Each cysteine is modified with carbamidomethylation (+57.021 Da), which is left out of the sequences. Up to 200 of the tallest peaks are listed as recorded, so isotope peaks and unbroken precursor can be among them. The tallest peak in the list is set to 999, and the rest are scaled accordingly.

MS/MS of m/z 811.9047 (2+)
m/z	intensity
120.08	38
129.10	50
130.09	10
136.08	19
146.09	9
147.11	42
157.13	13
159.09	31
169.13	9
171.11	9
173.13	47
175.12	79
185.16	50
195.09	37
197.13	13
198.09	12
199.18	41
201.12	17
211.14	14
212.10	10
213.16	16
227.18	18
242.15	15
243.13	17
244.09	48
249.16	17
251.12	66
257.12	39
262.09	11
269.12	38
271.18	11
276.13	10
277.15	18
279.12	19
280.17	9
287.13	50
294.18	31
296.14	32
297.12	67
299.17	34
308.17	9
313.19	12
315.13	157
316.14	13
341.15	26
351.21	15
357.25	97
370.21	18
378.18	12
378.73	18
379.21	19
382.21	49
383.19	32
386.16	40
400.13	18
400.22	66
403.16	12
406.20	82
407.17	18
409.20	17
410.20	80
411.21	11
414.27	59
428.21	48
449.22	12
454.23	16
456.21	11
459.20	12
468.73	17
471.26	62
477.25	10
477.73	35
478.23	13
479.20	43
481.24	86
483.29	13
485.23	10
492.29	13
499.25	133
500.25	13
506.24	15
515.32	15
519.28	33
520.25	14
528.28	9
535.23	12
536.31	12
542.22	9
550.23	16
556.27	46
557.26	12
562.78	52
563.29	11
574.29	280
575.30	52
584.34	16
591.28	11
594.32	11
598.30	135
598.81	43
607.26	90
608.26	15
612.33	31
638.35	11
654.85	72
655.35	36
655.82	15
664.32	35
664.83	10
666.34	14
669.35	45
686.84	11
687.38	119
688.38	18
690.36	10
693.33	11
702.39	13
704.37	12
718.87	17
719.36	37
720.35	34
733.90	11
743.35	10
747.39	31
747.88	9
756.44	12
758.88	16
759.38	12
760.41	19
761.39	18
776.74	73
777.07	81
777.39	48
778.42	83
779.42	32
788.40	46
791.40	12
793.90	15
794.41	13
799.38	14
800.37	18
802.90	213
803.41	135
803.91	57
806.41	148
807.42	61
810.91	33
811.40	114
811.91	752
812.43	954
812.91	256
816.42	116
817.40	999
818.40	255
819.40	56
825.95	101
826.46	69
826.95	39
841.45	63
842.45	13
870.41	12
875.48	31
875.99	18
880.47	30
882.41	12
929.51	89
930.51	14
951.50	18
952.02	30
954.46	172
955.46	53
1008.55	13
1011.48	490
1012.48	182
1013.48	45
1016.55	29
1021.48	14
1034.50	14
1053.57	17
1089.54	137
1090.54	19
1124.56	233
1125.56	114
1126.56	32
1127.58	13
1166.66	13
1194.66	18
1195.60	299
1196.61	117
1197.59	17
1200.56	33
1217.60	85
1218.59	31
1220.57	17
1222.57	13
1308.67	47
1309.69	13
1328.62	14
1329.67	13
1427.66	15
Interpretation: EGGAIALGHPLGASGCR (almost certain)
Chemical formula: C67H111N23O22S
Mass error: -2.8 ppm
Species: Homo sapiens
Measured neutral mass: 1621.795 Da
Residues the ladder does not order: S14-C16
Assignments: 171.11 internal-LG | 175.12 y1 | 195.09 internal-GH | 211.14 internal-PL | 242.15 internal-GAI | 244.09 b3 | 287.13 a4 | 297.12 b4-H2O | 299.17 internal-GGAI | 308.17 internal-LGH | 313.19 internal-GAIA | 315.13 b4 | 316.14 b4 isotope | 379.21 internal-ALGH | 400.22 a5 | 409.20 y8^2 | 410.20 b5-H2O | 411.21 b5-H2O isotope | 428.21 b5 | 468.73 y9-H2O^2 | 471.26 a6 | 477.73 y9^2 | 478.23 y9^2 isotope | 479.20 y4 | 481.24 b6-H2O | 499.25 b6 | 500.25 b6 isotope | 506.24 y10^2 | 528.28 b12-H2O^2 | 550.23 y5 | 562.78 y11^2 | 563.29 y11^2 isotope | 584.34 a7 | 594.32 b7-H2O | 598.30 y12^2 | 598.81 y12^2 isotope | 607.26 y6 | 608.26 y6 isotope | 612.33 b7 | 654.85 y13^2 | 655.35 y13^2 isotope | 669.35 b8 | 690.36 y14^2 | 718.87 y15^2 | 720.35 y7 | 747.39 y16^2 | 778.42 a9 | 779.42 a9 isotope | 788.40 b9-H2O | 799.38 y8-H2O | 800.37 y8-NH3 | 802.90 prec-H2O^2 | 803.41 prec-H2O^2 isotope | 803.91 prec-H2O^2 2nd isotope | 806.41 b9 | 807.42 b9 isotope | 811.91 prec^2 | 817.40 y8 | 818.40 y8 isotope | 819.40 y8 2nd isotope | 954.46 y9 | 955.46 y9 isotope | 1011.48 y10 | 1012.48 y10 isotope | 1013.48 y10 2nd isotope | 1016.55 b11 | 1124.56 y11 | 1125.56 y11 isotope | 1126.56 y11 2nd isotope | 1195.60 y12 | 1196.61 y12 isotope | 1308.67 y13 | 1309.69 y13 isotope

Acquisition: Sample: Homo sapiens. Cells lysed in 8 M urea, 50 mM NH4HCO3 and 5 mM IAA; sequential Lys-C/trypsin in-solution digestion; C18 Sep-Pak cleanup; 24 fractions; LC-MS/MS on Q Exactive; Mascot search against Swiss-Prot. Recorded for this sample: run type: fraction series; strain: Hep3B; material: cells; health: hepatocellular carcinoma; method: Q Exactive, data-dependent LC-MS/MS; fraction: fraction 11. The experiment used HCD for fragmentation.